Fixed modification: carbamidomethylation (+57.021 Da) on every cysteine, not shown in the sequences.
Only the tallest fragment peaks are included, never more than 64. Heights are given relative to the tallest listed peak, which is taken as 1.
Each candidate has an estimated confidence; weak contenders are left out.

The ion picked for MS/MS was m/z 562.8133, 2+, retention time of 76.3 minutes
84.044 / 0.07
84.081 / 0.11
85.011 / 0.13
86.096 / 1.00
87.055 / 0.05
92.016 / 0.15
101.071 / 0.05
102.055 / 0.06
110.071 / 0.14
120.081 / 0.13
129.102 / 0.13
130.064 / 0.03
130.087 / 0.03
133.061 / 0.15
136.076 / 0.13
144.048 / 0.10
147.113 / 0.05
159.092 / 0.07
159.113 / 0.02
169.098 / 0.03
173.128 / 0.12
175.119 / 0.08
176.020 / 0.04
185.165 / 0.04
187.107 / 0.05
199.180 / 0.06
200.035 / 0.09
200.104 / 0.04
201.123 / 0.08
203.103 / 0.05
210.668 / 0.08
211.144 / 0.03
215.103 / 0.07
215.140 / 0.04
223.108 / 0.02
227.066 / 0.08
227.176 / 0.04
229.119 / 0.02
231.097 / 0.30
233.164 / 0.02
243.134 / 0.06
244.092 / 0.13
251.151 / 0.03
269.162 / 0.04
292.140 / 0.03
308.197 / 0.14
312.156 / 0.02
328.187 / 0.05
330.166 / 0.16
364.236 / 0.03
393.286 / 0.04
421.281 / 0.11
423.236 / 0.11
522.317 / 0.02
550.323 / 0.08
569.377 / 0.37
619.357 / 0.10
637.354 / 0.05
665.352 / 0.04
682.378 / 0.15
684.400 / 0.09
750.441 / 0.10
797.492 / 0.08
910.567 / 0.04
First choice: TEVIPPLIEN
Estimated confidence: 0.99
PTMs: none | Chemical formula: C51H85N11O17 | Calculated monoisotopic mass: 1123.6125 Da | Share of listed intensity explained: 44% | Backbone bonds with an ion: 6 of 9 | Taxon: Homo sapiens | Specificity: one end was not made by the enzyme | Order taken from the database: T1-E2, I8-E9
Identified fragments:
| m/z | ion |
|---|---|
| 86.096 | immonium L/I |
| 231.097 | b2 |
| 330.166 | b3 |
| 682.378 | y6 |
| 133.061 | y1 |
| 308.197 | int(IPP) |
| 244.092 | y2-H2O |
| 421.281 | int(IPPL) |
| 750.441 | b7 |
| 550.323 | int(PPLIE) |
| 84.044 | immonium E-H2O |
| 102.055 | immonium E |
| 637.354 | b6 |
| 87.055 | immonium N |
| 203.103 | a2 |
| 665.352 | y6-NH3 |
| 312.156 | b3-H2O |

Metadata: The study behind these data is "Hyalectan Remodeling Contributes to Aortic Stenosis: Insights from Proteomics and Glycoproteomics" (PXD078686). The sample was taken from Homo sapiens. Sample details: material: aortic valve leaflet; extract: 4 M guanidine hydrochloride extract (core matrisome), deglycosylated. Enzyme used for proteolysis: trypsin. These are HCD spectra acquired on Q Exactive HF.